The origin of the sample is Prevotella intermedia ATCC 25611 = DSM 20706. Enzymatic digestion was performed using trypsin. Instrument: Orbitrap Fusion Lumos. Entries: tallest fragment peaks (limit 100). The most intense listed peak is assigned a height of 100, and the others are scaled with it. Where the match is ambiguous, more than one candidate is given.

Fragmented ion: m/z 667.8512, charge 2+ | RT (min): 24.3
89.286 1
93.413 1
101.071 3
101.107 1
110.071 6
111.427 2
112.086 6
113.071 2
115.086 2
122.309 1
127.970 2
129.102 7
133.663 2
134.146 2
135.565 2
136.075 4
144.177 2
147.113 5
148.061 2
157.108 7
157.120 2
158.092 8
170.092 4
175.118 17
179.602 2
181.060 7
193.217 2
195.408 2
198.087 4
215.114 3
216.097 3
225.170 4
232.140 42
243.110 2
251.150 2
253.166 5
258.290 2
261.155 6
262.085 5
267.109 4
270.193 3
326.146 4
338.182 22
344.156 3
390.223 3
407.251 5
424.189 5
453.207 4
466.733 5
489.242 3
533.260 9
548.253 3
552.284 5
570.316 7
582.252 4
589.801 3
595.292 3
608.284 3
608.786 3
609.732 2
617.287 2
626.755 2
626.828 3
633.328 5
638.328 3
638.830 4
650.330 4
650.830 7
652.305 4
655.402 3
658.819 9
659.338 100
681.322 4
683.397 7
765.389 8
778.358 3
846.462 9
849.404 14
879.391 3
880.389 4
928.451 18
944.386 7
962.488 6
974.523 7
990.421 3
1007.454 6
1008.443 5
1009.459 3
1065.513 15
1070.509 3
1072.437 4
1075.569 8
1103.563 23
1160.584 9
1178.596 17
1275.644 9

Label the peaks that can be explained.
* 101.071 = Q immonium
* 110.071 = H immonium
* 112.086 = R-NH3 immonium
* 136.075 = Y immonium
* 157.108 = y1-H2O
* 158.092 = y1-NH3
* 175.118 = y1
* 215.114 = y2-NH3
* 232.140 = y2
* 251.150 = int. LH
* 253.166 = b2-NH3
* 270.193 = b2
* 344.156 = y3-NH3
* 390.223 = b3-NH3
* 407.251 = b3
* 489.242 = y4
* 533.260 = y8++
* 552.284 = b8++
* 570.316 = b4
* 589.801 = y9++
* 652.305 = y5
* 655.402 = a5
* 659.338 = precursor-NH3++
* 683.397 = b5
* 765.389 = y6
* 846.462 = b6
* 928.451 = y7
* 974.523 = b7
* 1065.513 = y8
* 1075.569 = a8
* 1103.563 = b8
* 1160.584 = b9
* 1178.596 = y9

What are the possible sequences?
RLHYLYQEGR, 99%